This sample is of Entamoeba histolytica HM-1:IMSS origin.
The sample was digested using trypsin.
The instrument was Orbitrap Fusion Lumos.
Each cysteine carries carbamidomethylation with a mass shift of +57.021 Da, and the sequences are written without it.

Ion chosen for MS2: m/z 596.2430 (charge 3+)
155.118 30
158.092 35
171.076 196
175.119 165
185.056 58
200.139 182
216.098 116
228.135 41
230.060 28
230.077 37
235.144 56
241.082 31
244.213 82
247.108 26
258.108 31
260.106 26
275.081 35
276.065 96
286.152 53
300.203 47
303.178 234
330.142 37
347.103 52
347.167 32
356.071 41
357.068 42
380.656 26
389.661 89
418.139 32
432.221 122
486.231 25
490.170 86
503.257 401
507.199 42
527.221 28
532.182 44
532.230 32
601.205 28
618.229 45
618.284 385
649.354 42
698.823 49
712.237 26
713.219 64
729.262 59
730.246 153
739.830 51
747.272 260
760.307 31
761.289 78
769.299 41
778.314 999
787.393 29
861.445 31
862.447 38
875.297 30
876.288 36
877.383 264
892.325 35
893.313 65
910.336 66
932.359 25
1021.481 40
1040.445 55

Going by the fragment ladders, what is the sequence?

With a charge of 3+, the precursor at m/z 596.2430 amounts to 1785.707 Da as a neutral molecule.

Beginning at water plus a proton (19.018), read the y ions from the C-terminus:
y1 175.119: +156.101 = R
y2 303.178: +128.059 = Q
y3 432.221: +129.043 = E
y4 503.257: +71.036 = A
y5 618.284: +115.027 = D
y6 778.314: +160.030 = C(+57.02)
y7 877.383: +99.069 = V
y8 1040.445: +163.062 = Y
Between the last y ion and the whole peptide (MH+): 746.27 = a gap, not read here

The b ions, taken from the N-terminus, build up from a proton (1.007):
b2 216.098: +215.091 = a gap (could be N + T, or Q + S, in either order)
b3 330.142: +114.044 = N
b4 490.170: +160.028 = C(+57.02)
b5 618.229: +128.059 = Q
b6 747.272: +129.043 = E
b7 910.336: +163.064 = Y

What the steps support is [215.091]NCQEYVCDAEQR; they leave the rest open.

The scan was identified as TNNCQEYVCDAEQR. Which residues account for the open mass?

215.091: TN, 215.091 by calculation
The whole peptide comes to 1785.705 Da, against 1785.707 measured.

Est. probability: 0.99
What each peak is:
y1 175.12
y2 303.18
y3 432.22
y4 503.26
y5 618.28
y6 778.31
y6(2+) 389.66
y7 877.38
y8 1040.45
b2 216.10
b3 330.14
b4 490.17
b5 618.23
b6 747.27
b7 910.34
y1-NH3 158.09
y2-NH3 286.15
y4-NH3 486.23
y6-H2O 760.31
y6-NH3 761.29
y6-H2O(2+) 380.66
b5-NH3 601.21
b6-H2O 729.26
b6-NH3 730.25
b7-H2O 892.33
b7-NH3 893.31
internal-QE 258.11
internal-VC 260.11
internal-NC 275.08
internal-CD 276.07
internal-CDA 347.10
internal-CQE 418.14
internal-NCQE 532.18